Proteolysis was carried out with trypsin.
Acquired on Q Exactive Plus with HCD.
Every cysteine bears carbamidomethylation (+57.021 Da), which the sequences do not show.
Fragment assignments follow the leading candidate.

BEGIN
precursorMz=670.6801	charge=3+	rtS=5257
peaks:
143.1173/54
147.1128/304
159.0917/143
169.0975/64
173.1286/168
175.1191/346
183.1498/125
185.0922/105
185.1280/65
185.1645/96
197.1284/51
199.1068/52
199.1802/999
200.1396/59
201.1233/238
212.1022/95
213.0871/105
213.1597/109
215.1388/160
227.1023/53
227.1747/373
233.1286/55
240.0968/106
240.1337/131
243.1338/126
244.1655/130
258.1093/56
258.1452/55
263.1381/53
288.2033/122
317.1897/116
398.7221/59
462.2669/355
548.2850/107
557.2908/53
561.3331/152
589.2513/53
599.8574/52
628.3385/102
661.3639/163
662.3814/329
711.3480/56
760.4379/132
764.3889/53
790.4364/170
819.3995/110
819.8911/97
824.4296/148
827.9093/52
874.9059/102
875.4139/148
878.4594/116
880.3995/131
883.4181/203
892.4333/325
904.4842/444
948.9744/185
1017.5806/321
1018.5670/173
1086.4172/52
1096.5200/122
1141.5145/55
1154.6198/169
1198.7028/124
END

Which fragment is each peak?
| m/z | ion |
|---|---|
| 199.1802 | a_2 |
| 904.4842 | y_8 |
| 227.1747 | b_2 |
| 462.2669 | y_4 |
| 175.1191 | y_1 |
| 662.3814 | y_6 |
| 892.4333 | y_15^2+ |
| 1017.5806 | y_9 |
| 201.1233 | TV internal |
| 883.4181 | y_15-H2O^2+ |
| 948.9744 | y_16^2+ |
| 790.4364 | y_7 |
| 1154.6198 | y_10 |
| 173.1286 | TV-CO internal |
| 215.1388 | LE-CO internal |
| 561.3331 | y_5 |
| 243.1338 | LE internal |
| 288.2033 | y_2 |
| 819.3995 | y_14-NH3^2+ |
| 240.0968 | EQ-H2O internal |
| 258.1093 | EQ internal |
| 827.9093 | y_14^2+ |

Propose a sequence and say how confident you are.
ILEQENEHLNQTVSSLR
Match probability: 99%

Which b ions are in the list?
b2.

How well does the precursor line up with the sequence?
The theoretical m/z is 670.6799, which gives an error of +0.3 ppm.

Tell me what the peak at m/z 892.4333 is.
The peak at m/z 892.4333 belongs to y_15^2+, i.e. the last 15 residues (EQENEHLNQTVSSLR), charge 2+.

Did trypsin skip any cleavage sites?
Zero.